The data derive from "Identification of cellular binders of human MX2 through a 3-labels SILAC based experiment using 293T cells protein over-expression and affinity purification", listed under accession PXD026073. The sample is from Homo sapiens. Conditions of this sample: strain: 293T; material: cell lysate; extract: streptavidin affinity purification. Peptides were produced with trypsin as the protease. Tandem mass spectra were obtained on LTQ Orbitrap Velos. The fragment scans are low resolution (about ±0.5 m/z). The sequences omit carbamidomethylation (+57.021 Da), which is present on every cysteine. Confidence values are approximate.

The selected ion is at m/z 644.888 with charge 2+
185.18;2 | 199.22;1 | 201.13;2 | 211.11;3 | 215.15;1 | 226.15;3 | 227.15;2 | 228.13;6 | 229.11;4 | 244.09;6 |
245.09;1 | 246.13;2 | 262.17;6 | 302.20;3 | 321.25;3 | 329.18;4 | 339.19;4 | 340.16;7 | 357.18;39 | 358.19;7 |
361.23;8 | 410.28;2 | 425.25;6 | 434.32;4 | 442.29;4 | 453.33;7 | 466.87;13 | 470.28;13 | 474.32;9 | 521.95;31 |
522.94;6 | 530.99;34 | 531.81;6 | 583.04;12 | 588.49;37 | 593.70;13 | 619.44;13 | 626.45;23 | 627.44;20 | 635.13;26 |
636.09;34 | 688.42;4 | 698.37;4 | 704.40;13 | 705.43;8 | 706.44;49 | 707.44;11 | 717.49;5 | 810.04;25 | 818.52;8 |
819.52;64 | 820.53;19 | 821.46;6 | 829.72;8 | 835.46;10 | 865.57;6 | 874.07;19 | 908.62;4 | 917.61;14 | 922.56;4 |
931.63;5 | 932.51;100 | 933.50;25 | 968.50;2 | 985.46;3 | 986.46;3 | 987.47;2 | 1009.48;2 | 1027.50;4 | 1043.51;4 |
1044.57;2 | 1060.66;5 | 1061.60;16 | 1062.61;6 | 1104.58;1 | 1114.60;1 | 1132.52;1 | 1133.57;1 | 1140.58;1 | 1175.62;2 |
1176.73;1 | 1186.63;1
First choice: INEILSNALK(+8.01)R(+10.01)
How sure: 99%
Other possibilities: nothing close
Chemical formula: C43[13C]12H99N11[15N]6O17
Theoretical neutral mass: 1287.7630 Da
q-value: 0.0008
Source protein: Heterogeneous nuclear ribonucleoprotein M (HNRNPM, P52272)
Position in protein: 372-382
Precursor neutral mass: 1287.761 Da
Order taken from the database: N7-A8
Labelled peaks: {"y1": 185.18, "b2-NH3": 211.11, "b2": 228.13, "y2": 321.25, "a3": 329.18, "b3-H2O": 339.19, "b3-NH3": 340.16, "b3": 357.18, "b3 isotope": 358.19, "y7++": 410.28, "y3": 434.32, "a4": 442.29, "b4-NH3": 453.33, "y8++": 466.87, "b4": 470.28, "y10++": 588.49, "y5": 619.44, "p-H2O++": 636.09, "y6-H2O": 688.42, "y6": 706.44, "y6 isotope": 707.44, "y7": 819.52, "y7 isotope": 820.53, "y8": 932.51, "y8 isotope": 933.50, "b9": 968.50, "y9": 1061.60, "y9 isotope": 1062.61}